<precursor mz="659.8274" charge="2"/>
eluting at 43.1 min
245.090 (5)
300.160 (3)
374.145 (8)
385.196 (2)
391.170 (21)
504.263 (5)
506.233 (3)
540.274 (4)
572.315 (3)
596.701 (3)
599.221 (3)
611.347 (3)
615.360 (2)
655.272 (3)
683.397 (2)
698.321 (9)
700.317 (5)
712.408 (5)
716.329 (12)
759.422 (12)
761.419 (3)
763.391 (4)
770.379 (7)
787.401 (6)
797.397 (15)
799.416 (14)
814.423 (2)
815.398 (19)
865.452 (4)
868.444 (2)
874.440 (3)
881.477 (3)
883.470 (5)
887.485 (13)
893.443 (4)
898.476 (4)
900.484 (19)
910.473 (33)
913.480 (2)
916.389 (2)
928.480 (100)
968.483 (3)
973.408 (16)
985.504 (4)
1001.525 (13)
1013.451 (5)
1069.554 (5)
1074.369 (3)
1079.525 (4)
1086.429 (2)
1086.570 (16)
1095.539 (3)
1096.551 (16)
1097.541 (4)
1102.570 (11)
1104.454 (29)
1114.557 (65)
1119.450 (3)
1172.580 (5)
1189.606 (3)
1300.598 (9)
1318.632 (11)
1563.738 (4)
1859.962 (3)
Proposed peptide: ESTNQRVLWW (firm)
PTMs: none
Molecular formula: C60H87N17O17
Monoisotopic mass: 1317.6466 Da
Precursor mass error: -4.8 ppm
Matched intensity: 64%
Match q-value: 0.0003
Order taken from the database: none
Labelled peaks: 928.48 b8, 1114.56 b9, 910.47 b8-H2O, 391.17 y2, 815.40 b7, 900.48 a8, 1086.57 a9, 1096.55 b9-H2O, 1001.53 y7, 887.49 y6, 716.33 b6, 759.42 y5, 1102.57 y8, 1318.63 p, 698.32 b6-H2O, 787.40 a7, 504.26 y3, 1172.58 y9-NH3, 1097.54 b9-NH3, 1189.61 y9

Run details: This sample is of Homo sapiens origin. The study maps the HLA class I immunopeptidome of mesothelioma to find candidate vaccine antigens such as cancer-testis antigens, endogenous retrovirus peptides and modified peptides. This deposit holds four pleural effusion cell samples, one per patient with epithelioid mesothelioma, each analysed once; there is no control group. Protease digestion: not performed. Acquired on Bruker Daltonics timsTOF series.